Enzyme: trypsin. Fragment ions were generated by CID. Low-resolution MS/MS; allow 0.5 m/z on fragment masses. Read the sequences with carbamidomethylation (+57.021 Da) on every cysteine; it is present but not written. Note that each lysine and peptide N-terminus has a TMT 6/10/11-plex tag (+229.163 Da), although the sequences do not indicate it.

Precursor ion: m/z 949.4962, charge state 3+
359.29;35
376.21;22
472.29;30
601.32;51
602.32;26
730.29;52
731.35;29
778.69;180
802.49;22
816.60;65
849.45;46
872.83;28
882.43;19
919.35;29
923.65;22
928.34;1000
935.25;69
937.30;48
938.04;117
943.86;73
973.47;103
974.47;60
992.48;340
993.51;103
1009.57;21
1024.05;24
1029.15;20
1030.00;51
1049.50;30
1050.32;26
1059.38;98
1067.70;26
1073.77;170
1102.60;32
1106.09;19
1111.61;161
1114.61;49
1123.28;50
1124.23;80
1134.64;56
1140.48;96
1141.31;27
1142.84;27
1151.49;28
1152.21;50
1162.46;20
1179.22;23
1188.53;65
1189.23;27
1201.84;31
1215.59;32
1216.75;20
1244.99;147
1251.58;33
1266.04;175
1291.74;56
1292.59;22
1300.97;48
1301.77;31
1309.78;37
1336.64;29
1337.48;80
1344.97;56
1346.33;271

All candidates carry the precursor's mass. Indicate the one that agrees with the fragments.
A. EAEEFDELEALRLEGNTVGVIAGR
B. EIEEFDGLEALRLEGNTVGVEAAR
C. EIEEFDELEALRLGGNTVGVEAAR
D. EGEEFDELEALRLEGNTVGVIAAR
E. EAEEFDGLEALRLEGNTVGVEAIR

EIEEFDGLEALRLEGNTVGVEAAR (B).

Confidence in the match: almost certain, 99%
Fragment matches:
928.34 y_18^2
992.48 b_6
778.69 y_15^2
1266.04 b_21^2
1073.77 b_17^2
1244.99 y_23^2
973.47 y_10
993.51 b_6 M+1
1059.38 y_20^2
816.60 b_12^2
1291.74 b_9
730.29 b_4
601.32 b_3
849.45 a_5
359.29 b_1
1215.59 y_12
1102.60 y_11
1049.50 b_7
472.29 b_2
731.35 b_4 M+1
1336.64 b_23^2
1151.49 b_19^2
802.49 y_8
1292.59 b_9 M+1
1216.75 y_12 M+1
1162.46 b_8